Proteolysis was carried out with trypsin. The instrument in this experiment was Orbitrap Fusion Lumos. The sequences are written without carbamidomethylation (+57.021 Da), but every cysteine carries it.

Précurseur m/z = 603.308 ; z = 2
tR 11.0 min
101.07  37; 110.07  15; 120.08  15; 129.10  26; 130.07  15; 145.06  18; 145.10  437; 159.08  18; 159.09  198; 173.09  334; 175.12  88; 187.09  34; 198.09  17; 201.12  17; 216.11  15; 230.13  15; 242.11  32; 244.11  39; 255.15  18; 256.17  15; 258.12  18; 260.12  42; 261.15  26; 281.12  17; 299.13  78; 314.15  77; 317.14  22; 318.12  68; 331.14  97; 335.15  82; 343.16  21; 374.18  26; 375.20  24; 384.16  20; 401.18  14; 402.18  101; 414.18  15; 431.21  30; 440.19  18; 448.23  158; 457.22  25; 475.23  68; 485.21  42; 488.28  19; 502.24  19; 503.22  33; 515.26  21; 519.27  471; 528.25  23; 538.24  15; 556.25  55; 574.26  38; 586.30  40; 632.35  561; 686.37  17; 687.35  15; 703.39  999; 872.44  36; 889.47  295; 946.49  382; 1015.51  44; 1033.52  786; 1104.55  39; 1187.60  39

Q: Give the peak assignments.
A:
703.39 y6
1033.52 y9
632.35 y5
519.27 y4
145.10 a2
946.49 y8
173.09 b2
889.47 y7
159.09 Imm-W
448.23 y3
402.18 internal ASGW
331.14 internal SGW
175.12 y1
335.15 y2
299.13 b4-H2O
318.12 y2-NH3
475.23 a5
556.25 b6-H2O
1015.51 y9-H2O
485.21 b5-H2O
260.12 b3
244.11 internal GW
1104.55 y10
574.26 b6
872.44 y7-NH3
503.22 b5
242.11 b3-H2O
431.21 y3-NH3
317.14 b4
502.24 y4-NH3
159.08 internal AS
145.06 internal SG
258.12 internal WA
686.37 y6-NH3
256.17 internal ALA
230.13 internal WA-CO
216.11 internal GW-CO

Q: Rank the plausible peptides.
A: {"TASGWALALCR": 0.99}